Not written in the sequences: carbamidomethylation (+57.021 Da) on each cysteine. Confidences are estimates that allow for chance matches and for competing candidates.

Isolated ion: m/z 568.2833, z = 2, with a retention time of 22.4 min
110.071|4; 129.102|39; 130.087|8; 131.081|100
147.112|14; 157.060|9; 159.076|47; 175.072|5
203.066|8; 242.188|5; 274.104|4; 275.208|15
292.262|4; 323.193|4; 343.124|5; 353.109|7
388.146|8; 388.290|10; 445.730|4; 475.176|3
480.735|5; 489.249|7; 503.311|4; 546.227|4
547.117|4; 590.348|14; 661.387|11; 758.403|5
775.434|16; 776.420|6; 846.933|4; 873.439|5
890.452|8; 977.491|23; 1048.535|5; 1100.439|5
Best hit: SASDNASDLKK
Estimated probability: 99%
Calculated monoisotopic mass: 1134.5517 Da
Precursor error: +0.3 ppm
Share of listed intensity explained: 88%
Backbone bonds with an ion: 10 of 10
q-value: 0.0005
Neutral mass: 1134.552 Da
Termini: one end was not made by the enzyme
Peaks accounted for: {"y(1)": 147.112, "y(2)": 275.208, "y(3)": 388.290, "y(4)": 503.311, "y(5)": 590.348, "y(6)": 661.387, "y(7)": 775.434, "y(8)": 890.452, "y(8)^2": 445.730, "y(9)": 977.491, "y(9)^2": 489.249, "y(10)": 1048.535, "b(2)": 159.076, "b(5)": 475.176, "y(1)-18": 129.102, "y(1)-17": 130.087, "y(7)-17": 758.403, "y(8)-17": 873.439, "y(9)-17^2": 480.735, "b(4)-18": 343.124, "a(2)": 131.081, "int SD-28": 175.072, "int SD": 203.066, "int LK": 242.188, "int ASD": 274.104, "int ASDN": 388.146}

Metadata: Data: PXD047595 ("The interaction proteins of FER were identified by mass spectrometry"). Species sampled: Arabidopsis thaliana. Immunoprecipitation-mass spectrometry was used to identify proteins interacting with the receptor-like kinase FERONIA in Arabidopsis, using FER-GFP transgenic plants. A control pull-down was compared with FER-GFP pull-downs at 0 h and 6 h. Sample details: genotype: FER-GFP transgenic; treatment: FER-GFP pull-down. Cleavage enzyme: trypsin. Instrument used: Q Exactive Plus. Fragmentation used: HCD.